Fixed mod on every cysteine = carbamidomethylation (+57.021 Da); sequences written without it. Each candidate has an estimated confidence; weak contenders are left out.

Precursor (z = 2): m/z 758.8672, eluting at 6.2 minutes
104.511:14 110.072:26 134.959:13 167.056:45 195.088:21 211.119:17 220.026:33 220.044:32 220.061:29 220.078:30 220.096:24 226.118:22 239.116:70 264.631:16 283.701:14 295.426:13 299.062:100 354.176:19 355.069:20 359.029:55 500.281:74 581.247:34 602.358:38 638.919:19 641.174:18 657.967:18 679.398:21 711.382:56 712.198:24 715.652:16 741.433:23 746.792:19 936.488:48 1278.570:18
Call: THNNNPQPNPQQK, 0.90
Elemental formula: C62H97N23O22
Calculated monoisotopic mass: 1515.7179 Da
Precursor mass error: +1.3 ppm
Matched intensity: 31%
Bonds covered: 4 of 12
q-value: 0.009
From protein: Skeleton binding protein 1 (sbp1, Q9NFF5)
Protein positions: 315-327
Taxon: Plasmodium falciparum
Stretches of unproven order: T1-H2, P6-Q7, P8-N9, P10-K13
Annotated peaks:
500.281	y4
711.382	y6
936.488	y8
239.116	b2
581.247	b5
211.119	a2
110.072	immonium H

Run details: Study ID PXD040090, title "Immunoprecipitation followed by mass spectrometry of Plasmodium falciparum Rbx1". This sample is of Plasmodium falciparum 3D7 origin. The sample: treatment: Myc-Trap immunoprecipitation; extract: anti-Myc immunoprecipitate eluate. The proteins underwent trypsin digestion. Fragment spectra were generated by HCD and measured on Q Exactive HF.